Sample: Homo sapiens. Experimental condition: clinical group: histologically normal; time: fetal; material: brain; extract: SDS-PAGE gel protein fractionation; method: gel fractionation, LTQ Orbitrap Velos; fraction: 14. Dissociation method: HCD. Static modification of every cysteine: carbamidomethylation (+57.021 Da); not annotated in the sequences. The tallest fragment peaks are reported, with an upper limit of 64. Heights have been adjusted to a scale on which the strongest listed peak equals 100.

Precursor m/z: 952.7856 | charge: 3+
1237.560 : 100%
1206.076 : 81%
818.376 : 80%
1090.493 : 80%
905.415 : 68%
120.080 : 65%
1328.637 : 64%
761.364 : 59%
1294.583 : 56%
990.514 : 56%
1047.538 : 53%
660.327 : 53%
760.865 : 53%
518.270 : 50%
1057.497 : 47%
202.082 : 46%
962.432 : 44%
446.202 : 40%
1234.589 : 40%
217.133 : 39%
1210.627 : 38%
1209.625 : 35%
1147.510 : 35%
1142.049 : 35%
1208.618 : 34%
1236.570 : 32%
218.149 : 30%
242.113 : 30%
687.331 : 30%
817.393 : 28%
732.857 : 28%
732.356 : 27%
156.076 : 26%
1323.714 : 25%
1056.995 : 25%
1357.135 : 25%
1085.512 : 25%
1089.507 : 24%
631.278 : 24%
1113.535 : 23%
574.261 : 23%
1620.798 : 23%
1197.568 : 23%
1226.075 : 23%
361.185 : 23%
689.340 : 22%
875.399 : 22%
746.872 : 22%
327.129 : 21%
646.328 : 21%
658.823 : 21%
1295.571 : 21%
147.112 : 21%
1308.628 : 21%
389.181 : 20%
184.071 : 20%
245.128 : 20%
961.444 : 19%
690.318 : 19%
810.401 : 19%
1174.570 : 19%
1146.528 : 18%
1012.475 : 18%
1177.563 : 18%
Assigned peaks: 690.318 = y6, 818.376 = y8 +AG, 875.399 = y9 +G, 962.432 = y10 +S, 1090.493 = y11 +Q, 1147.510 = y12 +G, 1294.583 = y13 +F, 1085.512 = y20^2, 1142.049 = y21^2 +I, 1206.076 = y22^2 +Q, 1234.589 = y23^2 +G, 242.113 = b3 +SGP, 389.181 = b4 +F, 446.202 = b5 +G, 574.261 = b6 +Q, 990.514 = b9 +IFR, 658.823 = b12^2 +PDN, 732.356 = b13^2 +F, 1197.568 = y22-17^2, 1226.075 = y23-17^2, 817.393 = b8-17, 361.185 = a4, 327.129 = internal-PDN, 120.080 = imm. F, 732.857 = b13^2 13C
Proposed peptide: SGPFGQIFRPDNFVFGQSGAGN(+0.98)NWAKG
Assignment confidence: weak
Other candidates: SGPFGQIFRPDNFVFGQSGAGNN(+0.98)WAKG - weak
The site of the modification is ambiguous.
Precursor neutral mass: 2855.335 Da